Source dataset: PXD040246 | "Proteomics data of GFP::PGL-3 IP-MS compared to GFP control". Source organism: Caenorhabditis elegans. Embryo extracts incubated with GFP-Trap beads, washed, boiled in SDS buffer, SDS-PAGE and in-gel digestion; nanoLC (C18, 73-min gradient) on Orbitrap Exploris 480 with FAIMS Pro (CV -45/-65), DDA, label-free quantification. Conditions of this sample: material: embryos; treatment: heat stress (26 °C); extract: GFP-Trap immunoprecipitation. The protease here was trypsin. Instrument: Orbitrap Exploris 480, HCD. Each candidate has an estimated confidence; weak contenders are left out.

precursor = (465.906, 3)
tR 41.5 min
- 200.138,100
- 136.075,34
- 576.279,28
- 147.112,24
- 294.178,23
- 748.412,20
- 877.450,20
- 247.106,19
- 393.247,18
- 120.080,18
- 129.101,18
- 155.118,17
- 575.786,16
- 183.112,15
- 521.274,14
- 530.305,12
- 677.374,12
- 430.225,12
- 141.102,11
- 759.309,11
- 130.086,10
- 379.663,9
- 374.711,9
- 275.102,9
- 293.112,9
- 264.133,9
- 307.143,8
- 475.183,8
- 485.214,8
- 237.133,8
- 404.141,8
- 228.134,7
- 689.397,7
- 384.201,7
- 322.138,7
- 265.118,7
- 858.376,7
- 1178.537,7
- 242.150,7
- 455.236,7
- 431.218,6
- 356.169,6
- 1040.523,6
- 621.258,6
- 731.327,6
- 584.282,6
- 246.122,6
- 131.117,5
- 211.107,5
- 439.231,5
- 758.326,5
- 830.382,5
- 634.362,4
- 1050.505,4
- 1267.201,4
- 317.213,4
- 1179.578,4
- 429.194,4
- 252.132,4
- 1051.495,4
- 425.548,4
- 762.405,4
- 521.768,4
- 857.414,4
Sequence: NIQYEAFHVFK
Probability: 99%
Mods: none
Formula: C67H94N16O17
Calculated mass: 1394.6983 Da
Cleavages seen: 9 of 10
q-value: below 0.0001
Measured neutral mass: 1394.696 Da
Order taken from the database: N1-I2
Peak identities: 120.08 [Imm-F], 129.10 [y1-H2O], 130.09 [y1-NH3], 136.08 [Imm-Y], 147.11 [y1], 200.14 [a2], 211.11 [b2-NH3], 228.13 [b2], 237.13 [int(HV)], 242.15 [int(IQ)], 265.12 [int(YE-CO)], 275.10 [int(YE-H2O)], 293.11 [int(YE)], 294.18 [y2], 356.17 [int(AFH)], 374.71 [y6(2+)], 384.20 [int(FHV)], 393.25 [y3], 430.23 [y7-H2O(2+)], 439.23 [y7(2+)], 455.24 [int(AFHV)], 485.21 [int(EAFH)], 530.31 [y4], 575.79 [y9-H2O(2+)], 576.28 [y9-NH3(2+)], 677.37 [y5], 748.41 [y6], 877.45 [y7], 1040.52 [y8]